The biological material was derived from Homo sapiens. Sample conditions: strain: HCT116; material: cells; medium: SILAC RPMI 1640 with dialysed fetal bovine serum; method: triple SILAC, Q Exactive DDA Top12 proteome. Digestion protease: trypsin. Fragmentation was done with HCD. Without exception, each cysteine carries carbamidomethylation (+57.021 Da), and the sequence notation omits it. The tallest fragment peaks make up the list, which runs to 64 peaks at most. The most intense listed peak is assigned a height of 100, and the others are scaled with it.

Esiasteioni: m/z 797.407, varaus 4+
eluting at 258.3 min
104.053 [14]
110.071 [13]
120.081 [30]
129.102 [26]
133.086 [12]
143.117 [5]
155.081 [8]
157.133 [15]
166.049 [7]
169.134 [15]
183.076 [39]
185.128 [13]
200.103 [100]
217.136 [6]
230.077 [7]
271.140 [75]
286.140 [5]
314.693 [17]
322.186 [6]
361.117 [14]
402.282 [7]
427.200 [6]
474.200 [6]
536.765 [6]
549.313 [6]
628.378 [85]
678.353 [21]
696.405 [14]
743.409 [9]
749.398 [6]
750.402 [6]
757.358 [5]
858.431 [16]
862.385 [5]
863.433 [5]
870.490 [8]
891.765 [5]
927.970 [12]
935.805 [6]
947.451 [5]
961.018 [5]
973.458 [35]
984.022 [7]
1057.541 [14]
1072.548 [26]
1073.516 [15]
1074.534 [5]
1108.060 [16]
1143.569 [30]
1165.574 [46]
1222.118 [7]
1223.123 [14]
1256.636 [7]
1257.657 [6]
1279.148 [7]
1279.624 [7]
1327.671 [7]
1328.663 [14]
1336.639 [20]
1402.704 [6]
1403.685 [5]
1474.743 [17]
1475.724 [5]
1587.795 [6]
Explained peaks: {"200.10": "b2", "628.38": "y5", "271.14": "b3", "1165.57": "y20++", "183.08": "b2-NH3", "973.46": "y8", "120.08": "immonium F", "1143.57": "y10", "1072.55": "y9", "129.10": "y1-H2O", "1336.64": "y23++", "314.69": "y5++", "1474.74": "y13", "1108.06": "y19++", "858.43": "y7", "157.13": "int AL-CO", "1057.54": "y18++", "361.12": "int MDN", "104.05": "immonium M", "110.07": "immonium H", "185.13": "int AL", "743.41": "y6", "1222.12": "y21++", "402.28": "y3", "230.08": "int DN", "984.02": "y17++", "1279.15": "y22++", "1327.67": "y12", "1256.64": "y11", "474.20": "int LMDN", "536.77": "y9++", "286.14": "int AVD"}
Leading candidate: AQALMDNIDTFIEHLFALAVDDDPEVRK (0.90)
Molecular formula: C141H220N36O46S | Calculated monoisotopic mass: 3185.5703 Da | Intensity explained: 74% | Observed mass: 3185.599 Da